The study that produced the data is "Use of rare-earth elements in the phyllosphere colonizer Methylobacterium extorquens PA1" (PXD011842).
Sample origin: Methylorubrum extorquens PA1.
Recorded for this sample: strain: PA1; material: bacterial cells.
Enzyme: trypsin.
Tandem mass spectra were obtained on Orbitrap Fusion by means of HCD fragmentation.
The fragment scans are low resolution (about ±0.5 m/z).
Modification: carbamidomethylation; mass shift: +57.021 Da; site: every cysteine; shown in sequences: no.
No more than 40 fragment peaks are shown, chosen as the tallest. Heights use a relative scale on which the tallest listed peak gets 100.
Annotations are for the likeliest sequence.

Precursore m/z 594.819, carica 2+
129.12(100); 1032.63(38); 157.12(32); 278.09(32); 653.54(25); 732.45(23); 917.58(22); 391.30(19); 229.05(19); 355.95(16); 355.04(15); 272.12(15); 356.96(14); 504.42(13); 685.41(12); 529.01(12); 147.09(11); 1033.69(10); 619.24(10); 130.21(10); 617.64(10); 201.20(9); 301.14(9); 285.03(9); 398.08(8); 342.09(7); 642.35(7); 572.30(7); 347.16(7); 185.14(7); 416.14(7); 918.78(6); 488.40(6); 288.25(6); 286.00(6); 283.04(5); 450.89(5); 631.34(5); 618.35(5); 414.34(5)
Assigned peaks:
ion	m/z
y1 +K	147.09
y2 +M	278.09
y3 +I	391.30
y4 +L	504.42
y5 +L	617.64
y6 +D	732.45
y8 +GQ	917.58
y9 +D	1032.63
b1 +(carb)-I	157.12
b2 +D	272.12
b5 +GQD	572.30
b6 +L	685.41
a1	129.12
a3	301.14
y8 M+1	918.78
y9 M+1	1033.69
Ranked matches:
* (carb)-IDGQDLLIMK, probability 85%
Elemental formula: C51H89N13O17S | Intensity explained: 62% | Bonds covered: 8 of 9 | Neutral mass: 1187.623 Da